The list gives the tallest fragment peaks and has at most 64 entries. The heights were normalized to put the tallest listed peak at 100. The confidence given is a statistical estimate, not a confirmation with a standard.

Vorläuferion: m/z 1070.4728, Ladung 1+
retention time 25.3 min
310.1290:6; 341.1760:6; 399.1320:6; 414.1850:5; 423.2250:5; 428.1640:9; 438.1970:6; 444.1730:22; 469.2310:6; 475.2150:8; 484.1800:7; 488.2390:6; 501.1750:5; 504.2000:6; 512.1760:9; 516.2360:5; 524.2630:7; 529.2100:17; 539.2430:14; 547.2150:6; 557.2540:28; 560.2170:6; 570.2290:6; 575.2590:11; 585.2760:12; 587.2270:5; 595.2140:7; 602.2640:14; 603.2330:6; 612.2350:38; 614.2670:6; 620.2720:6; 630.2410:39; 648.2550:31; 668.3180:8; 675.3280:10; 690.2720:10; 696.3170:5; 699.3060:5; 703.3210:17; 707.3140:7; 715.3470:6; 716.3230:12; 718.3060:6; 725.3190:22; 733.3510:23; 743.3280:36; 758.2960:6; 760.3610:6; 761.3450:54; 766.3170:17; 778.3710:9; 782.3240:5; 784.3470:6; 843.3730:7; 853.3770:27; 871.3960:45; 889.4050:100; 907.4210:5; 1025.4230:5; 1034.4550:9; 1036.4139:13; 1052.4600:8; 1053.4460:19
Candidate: WTDGSTLQY (high, 99%)
Mods: none
Elemental formula: C48H67N11O17
Explained intensity: 48%
Protein match: Versican core protein (VCAN, P13611)
Protein positions: 3239-3247
Protein's organism: Homo sapiens
Residues whose order the peaks leave open: W1-D3, G4-S5
Ion assignments:
310.1290:6 <y2>; 341.1760:6 <n/a>; 399.1320:6 <n/a>; 414.1850:5 <n/a>; 423.2250:5 <y3>; 428.1640:9 <n/a>; 438.1970:6 <n/a>; 444.1730:22 <n/a>; 469.2310:6 <n/a>; 475.2150:8 <n/a>; 484.1800:7 <n/a>; 488.2390:6 <n/a>; 501.1750:5 <n/a>; 504.2000:6 <n/a>; 512.1760:9 <n/a>; 516.2360:5 <n/a>; 524.2630:7 <y4>; 529.2100:17 <b5-H2O>; 539.2430:14 <n/a>; 547.2150:6 <b5>; 557.2540:28 <n/a>; 560.2170:6 <n/a>; 570.2290:6 <n/a>; 575.2590:11 <n/a>; 585.2760:12 <n/a>; 587.2270:5 <n/a>; 595.2140:7 <n/a>; 602.2640:14 <n/a>; 603.2330:6 <n/a>; 612.2350:38 <n/a>; 614.2670:6 <n/a>; 620.2720:6 <a6>; 630.2410:39 <b6-H2O>; 648.2550:31 <b6>; 668.3180:8 <y6>; 675.3280:10 <n/a>; 690.2720:10 <n/a>; 696.3170:5 <n/a>; 699.3060:5 <n/a>; 703.3210:17 <n/a>; 707.3140:7 <n/a>; 715.3470:6 <n/a>; 716.3230:12 <n/a>; 718.3060:6 <n/a>; 725.3190:22 <n/a>; 733.3510:23 <a7>; 743.3280:36 <b7-H2O>; 758.2960:6 <n/a>; 760.3610:6 <n/a>; 761.3450:54 <b7>; 766.3170:17 <y7-NH3>; 778.3710:9 <n/a>; 782.3240:5 <n/a>; 784.3470:6 <n/a>; 843.3730:7 <n/a>; 853.3770:27 <n/a>; 871.3960:45 <b8-H2O>; 889.4050:100 <b8>; 907.4210:5 <n/a>; 1025.4230:5 <n/a>; 1034.4550:9 <n/a>; 1036.4139:13 <n/a>; 1052.4600:8 <parent-H2O>; 1053.4460:19 <parent-NH3>

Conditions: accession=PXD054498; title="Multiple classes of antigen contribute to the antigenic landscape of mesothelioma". organism=Homo sapiens. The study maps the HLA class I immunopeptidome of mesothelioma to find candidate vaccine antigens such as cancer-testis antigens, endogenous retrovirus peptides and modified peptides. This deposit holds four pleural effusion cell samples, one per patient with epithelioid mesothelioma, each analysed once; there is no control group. The sample: material: pleural effusion cells; clinical group: epithelioid malignant pleural mesothelioma; extract: HLA class I peptides (W6/32 immunoprecipitation). Protease treatment was omitted before the peptides were measured. MS used: Bruker Daltonics timsTOF series.